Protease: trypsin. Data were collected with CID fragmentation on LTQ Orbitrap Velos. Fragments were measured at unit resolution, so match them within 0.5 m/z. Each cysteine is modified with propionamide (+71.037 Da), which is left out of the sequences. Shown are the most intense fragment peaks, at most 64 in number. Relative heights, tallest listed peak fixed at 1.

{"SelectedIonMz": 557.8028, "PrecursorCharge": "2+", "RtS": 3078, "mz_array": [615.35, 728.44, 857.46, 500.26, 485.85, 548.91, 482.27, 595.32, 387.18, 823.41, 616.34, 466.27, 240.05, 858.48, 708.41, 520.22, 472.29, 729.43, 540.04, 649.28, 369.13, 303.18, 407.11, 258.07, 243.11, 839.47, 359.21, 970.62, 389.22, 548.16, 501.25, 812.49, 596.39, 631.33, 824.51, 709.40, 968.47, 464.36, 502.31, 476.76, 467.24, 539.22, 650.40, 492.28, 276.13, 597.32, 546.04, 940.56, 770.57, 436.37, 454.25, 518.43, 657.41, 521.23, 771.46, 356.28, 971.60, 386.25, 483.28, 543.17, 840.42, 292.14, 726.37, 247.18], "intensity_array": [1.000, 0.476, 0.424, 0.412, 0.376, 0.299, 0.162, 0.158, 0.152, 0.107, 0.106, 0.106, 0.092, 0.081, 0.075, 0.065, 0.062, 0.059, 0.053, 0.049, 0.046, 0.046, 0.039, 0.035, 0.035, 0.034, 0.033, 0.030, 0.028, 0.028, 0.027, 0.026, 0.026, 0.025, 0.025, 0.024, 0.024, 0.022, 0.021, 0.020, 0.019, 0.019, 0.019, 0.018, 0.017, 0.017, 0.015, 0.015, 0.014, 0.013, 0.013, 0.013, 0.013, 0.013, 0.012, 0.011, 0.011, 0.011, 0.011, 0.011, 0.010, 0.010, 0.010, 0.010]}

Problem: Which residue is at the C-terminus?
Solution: Lysine, written K.

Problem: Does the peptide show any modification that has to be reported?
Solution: Modifications to report: none.

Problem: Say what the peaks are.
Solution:
  389.22 y3
  615.35 y5
  728.44 y6
  857.46 y7
  970.62 y8
  485.85 y8²⁺
  387.18 b4
  500.26 b5
  968.47 b9
  240.05 b3-H2O
  369.13 b4-H2O
  482.27 b5-H2O
  708.41 b7-H2O
  359.21 a4
  472.29 a5
  548.91 precursor-H2O²⁺
  483.28 b5-H2O+i
  616.34 y5+i
  709.40 b7-H2O+i
  729.43 y6+i
  858.48 y7+i
  971.60 y8+i

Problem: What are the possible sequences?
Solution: GSIEIPEIEK
Confidence: very strong, 99%

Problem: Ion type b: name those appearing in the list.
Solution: b4, b5 and b9.

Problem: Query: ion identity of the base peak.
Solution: The ion at m/z 615.35 is y5, corresponding to the last 5 residues (PEIEK), charge 1+.

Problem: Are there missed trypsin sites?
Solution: None were missed.

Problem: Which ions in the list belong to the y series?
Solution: y3, y5, y6, y7 and y8.